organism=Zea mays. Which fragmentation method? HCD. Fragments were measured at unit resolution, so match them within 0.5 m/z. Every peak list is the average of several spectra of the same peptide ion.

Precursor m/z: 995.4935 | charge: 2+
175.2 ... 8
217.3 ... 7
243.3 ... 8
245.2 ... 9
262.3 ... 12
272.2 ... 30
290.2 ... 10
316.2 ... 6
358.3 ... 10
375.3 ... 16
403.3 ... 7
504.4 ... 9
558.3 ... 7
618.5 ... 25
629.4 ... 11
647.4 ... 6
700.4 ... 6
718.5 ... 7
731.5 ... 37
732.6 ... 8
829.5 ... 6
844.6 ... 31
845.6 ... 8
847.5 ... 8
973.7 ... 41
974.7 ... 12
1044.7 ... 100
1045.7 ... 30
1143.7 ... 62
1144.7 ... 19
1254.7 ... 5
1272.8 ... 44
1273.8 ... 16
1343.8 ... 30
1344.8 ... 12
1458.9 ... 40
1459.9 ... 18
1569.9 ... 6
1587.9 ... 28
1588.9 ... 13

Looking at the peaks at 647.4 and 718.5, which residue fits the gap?
They sit 71.1 apart, and that matches alanine (A) (residue mass 71.0).

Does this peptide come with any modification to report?
Modifications to report: none.

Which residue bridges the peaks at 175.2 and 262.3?
The difference is 87.1, which corresponds to serine (S), residue mass 87.0.

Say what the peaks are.
y1+	175.2
y2+	262.3
y3+	375.3
y4+	504.4
y5+	618.5
y6+	731.5
y7+	844.6
y8+	973.7
y9+	1044.7
y10+	1143.7
y11+	1272.8
y12+	1343.8
y13+	1458.9
y14+	1587.9
b3+	290.2
b4+	403.3
b6+	647.4
b7+	718.5
b8+	847.5
y2-NH3+	245.2
y3-NH3+	358.3
y11-H2O+	1254.7
y14-H2O+	1569.9
b3-H2O+	272.2
b6-H2O+	629.4
b7-H2O+	700.4
b8-H2O+	829.5
y6+ isotope	732.6
y7+ isotope	845.6
y8+ isotope	974.7
y9+ isotope	1045.7
y10+ isotope	1144.7
y11+ isotope	1273.8
y12+ isotope	1344.8
y13+ isotope	1459.9
y14+ isotope	1588.9

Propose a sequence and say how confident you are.
#1 ASMLEDAEVAEILNEISR [0.99]

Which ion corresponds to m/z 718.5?
m/z 718.5 is labelled b7+, which refers to the first 7 residues (ASMLEDA), charge 1+.

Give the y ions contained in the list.
y1, y2, y3, y4, y5, y6, y7, y8, y9, y10, y11, y12, y13 and y14.